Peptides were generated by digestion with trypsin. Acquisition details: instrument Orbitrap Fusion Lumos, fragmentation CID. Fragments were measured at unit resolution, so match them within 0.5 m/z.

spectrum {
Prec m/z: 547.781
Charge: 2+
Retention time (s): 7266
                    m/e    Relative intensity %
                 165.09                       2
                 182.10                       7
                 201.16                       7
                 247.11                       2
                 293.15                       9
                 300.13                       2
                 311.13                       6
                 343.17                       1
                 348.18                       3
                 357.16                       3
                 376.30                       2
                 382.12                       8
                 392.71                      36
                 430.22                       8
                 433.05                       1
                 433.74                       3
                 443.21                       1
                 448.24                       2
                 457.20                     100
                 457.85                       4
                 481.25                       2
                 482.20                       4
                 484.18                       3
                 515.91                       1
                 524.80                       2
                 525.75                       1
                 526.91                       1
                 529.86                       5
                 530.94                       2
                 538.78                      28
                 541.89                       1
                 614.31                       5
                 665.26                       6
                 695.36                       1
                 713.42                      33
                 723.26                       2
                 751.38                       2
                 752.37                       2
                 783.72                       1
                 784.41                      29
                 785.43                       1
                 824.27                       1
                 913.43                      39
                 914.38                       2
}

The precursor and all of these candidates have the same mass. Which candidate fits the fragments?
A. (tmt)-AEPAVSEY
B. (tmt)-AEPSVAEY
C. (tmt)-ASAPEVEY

B: (tmt)-AEPSVAEY. The b and y ion matches total 7 for A, 11 for B and 5 for C.

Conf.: very high
Assigned peaks: 182.10 [y(1)], 293.15 [y(2)-H2O], 311.13 [y(2)], 382.12 [y(3)], 430.22 [b(2)], 481.25 [y(4)], 538.78 [p-H2O^2], 614.31 [b(4)], 665.26 [y(6)], 713.42 [b(5)], 784.41 [b(6)], 785.43 [b(6)+i], 913.43 [b(7)], 914.38 [b(7)+i]